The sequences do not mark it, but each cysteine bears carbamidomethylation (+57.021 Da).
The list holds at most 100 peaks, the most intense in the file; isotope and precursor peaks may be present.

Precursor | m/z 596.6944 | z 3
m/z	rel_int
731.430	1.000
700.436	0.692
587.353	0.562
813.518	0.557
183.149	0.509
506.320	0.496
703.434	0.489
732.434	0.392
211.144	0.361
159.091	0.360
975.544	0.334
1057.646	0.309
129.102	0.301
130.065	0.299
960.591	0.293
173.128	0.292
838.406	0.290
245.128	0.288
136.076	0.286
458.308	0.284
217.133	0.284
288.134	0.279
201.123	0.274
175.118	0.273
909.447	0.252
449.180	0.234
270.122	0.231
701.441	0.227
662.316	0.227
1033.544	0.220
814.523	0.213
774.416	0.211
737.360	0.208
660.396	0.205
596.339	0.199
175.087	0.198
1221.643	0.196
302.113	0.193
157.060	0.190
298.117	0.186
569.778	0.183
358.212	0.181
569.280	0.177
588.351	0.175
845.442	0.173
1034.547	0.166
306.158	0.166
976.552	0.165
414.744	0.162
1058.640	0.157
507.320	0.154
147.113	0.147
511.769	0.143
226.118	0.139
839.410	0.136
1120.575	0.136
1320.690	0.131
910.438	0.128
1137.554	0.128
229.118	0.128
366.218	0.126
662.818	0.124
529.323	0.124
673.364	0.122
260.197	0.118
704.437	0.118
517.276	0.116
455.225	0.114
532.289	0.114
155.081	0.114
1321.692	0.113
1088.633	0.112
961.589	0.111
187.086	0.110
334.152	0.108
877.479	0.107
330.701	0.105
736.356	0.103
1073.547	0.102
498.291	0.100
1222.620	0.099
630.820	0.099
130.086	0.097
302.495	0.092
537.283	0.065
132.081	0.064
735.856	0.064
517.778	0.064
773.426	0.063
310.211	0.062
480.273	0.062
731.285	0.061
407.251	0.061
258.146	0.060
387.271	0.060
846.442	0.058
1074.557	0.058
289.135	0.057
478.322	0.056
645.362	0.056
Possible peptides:
1) RHLVPGAPFLLQ[Deamidated]ALVR [98%]
PTMs: deamidation on Q12 | Formula: C84H138N24O19 | Calculated mass: 1787.0570 Da | Matched intensity: 42% | Order not fixed by the main ion series: R1-L3, P5-G6, L14-V15
Ion assignments: [(175.118, "y1+"), (226.118, "int. PGA"), (310.211, "int. LVP"), (330.701, "b6++"), (358.212, "int. PFL"), (366.218, "b7++"), (387.271, "y3+"), (407.251, "b3+"), (414.744, "b8++"), (458.308, "y4+"), (478.322, "a4+"), (506.320, "b4+"), (507.320, "b4+ isotope"), (529.323, "y9++"), (587.353, "y5+"), (588.351, "y5+ isotope"), (660.396, "b6+"), (700.436, "y6+"), (701.441, "y6+ isotope"), (703.434, "a7+"), (704.437, "a7+ isotope"), (731.430, "b7+"), (732.434, "b7+ isotope"), (813.518, "y7+"), (814.523, "y7+ isotope"), (960.591, "y8+"), (961.589, "y8+ isotope"), (975.544, "b9+"), (976.552, "b9+ isotope"), (1057.646, "y9+"), (1088.633, "b10+")]

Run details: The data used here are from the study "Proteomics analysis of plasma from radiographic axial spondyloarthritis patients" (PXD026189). Species: Homo sapiens. Recorded for this sample: material: depleted plasma; time: baseline; treatment: none (pre-treatment); clinical group: axial spondyloarthritis, responder. The sample was digested using trypsin. Analysis was carried out on Q Exactive HF.